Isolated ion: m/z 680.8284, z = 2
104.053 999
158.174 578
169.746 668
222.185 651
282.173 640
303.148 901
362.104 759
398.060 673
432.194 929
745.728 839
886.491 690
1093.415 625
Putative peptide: MDDLELLVEHF (55%)
Peaks accounted for: [(104.053, "imm M"), (303.148, "y2"), (362.104, "b3"), (432.194, "y3")]

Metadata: Biological source: Desulfofundulus sp. TPOSR. Experimental condition: strain: TPOSR (DSM 110707); genome: GCF_011393055.1; material: cells; time: mid-exponential phase. Proteins were digested with trypsin. Fragmentation: HCD; instrument: Orbitrap Exploris 480.